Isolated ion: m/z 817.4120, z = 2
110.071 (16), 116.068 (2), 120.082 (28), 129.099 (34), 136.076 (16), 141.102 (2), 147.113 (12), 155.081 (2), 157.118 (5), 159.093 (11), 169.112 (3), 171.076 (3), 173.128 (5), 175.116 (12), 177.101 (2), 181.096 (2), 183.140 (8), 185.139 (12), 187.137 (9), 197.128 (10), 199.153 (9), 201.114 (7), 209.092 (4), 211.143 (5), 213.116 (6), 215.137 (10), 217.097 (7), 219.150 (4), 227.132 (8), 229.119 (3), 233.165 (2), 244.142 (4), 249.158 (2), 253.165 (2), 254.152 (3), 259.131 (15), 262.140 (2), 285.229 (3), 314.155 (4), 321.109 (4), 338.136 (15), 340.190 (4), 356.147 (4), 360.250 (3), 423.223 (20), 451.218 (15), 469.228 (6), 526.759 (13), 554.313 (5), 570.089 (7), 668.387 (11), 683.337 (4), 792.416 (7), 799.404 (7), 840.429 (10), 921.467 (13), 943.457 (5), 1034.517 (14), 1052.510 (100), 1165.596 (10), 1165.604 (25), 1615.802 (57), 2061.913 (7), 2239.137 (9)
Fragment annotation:
y1 +R	175.116
y5	668.387
y7 +GD	840.429
y9 +PD	1052.510
y9++	526.759
y10 +L	1165.596
b3 +EPE	356.147
b4 +I	469.228
b2-H2O	209.092
b3-H2O	338.136
b4-H2O	451.218
imm. H	110.071
Call: EPEILPDGDHDLKR
Est. probability: 90%
Not ruled out: none
Mods: none
Molecular formula: C70H112N20O25
Calculated monoisotopic mass: 1632.8107 Da
Precursor mass error: -0.8 ppm
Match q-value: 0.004
Stretches of unproven order: E1-E3, P6-D7, G8-D9, H10-K13

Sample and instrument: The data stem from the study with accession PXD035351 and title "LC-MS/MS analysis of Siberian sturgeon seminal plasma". organism=Acipenser baerii. The sample: material: seminal plasma; treatment: LH-RH injection. enzyme=trypsin. Instrument used: Orbitrap Exploris 480.